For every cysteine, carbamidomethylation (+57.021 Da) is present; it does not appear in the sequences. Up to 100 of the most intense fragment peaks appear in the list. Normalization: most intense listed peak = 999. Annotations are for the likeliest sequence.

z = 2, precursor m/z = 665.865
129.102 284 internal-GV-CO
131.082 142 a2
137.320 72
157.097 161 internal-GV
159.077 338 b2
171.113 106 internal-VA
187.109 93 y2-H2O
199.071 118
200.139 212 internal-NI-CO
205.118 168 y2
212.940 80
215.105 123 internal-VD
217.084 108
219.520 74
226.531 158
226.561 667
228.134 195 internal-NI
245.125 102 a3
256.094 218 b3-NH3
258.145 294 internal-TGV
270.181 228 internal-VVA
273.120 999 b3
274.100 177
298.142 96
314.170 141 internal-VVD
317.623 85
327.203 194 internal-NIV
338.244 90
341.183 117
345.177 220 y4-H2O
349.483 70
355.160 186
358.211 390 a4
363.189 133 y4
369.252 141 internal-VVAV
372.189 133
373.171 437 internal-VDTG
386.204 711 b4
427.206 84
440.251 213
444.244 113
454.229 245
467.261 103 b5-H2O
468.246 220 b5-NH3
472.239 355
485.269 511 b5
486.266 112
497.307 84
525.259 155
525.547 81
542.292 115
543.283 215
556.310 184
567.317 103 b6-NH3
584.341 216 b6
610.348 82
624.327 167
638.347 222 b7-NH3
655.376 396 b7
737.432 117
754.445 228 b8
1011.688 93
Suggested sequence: SANIVVAVVDTGVS (99%)
Modified residues: none; Molecular formula: C57H99N15O21; Monoisotopic mass: 1329.7140 Da; Cleavages seen: 9 of 13; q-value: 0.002; Protein match: S8 family serine peptidase (NA23_05775, A0AAI8CLQ9); Organism: Fervidobacterium islandicum; Precursor neutral mass: 1329.715 Da; Peptide ends: one end was not made by the enzyme

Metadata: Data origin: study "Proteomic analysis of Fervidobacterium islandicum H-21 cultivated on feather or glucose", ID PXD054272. Sample organism: Fervidobacterium islandicum. Conditions of this sample: strain: H-21; genome: CP126499. Enzyme used for proteolysis: trypsin. The experiment used Orbitrap Exploris 480 as its mass spectrometer.